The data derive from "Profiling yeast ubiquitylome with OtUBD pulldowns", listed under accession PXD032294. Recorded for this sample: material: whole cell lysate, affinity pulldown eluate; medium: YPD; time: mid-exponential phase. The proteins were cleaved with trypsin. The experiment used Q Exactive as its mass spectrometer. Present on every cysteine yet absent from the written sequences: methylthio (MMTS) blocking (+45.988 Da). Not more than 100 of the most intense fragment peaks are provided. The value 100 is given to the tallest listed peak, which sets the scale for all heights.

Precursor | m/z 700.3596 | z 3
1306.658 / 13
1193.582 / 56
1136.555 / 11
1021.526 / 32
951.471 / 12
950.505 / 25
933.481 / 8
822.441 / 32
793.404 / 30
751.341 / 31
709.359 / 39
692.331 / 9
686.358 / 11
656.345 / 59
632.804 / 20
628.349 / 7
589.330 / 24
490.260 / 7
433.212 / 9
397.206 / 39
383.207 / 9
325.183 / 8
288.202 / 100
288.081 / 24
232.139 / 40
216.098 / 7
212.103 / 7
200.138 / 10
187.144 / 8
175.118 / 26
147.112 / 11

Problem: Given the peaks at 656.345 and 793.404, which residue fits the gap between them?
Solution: The gap comes to 137.059. The residue that fits is histidine (H), residue mass 137.059.

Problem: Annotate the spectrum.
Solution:
175.118: y1
216.098: int NT
288.202: y2
397.206: b7++
490.260: y4
589.330: y5
628.349: a6
632.804: b12++
656.345: b6
793.404: b7
1021.526: y9
1136.555: y10
1193.582: y11
1306.658: y12

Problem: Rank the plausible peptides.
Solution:
1. RVGNTQHLGDGEFVVSDLR | 0.99
Further peaks fit a co-eluting peptide: GDDYQINSYLGR/2 at m/z 700.83, with y2 232.139, b3 288.081, y6 709.359, y7 822.441, y8 950.505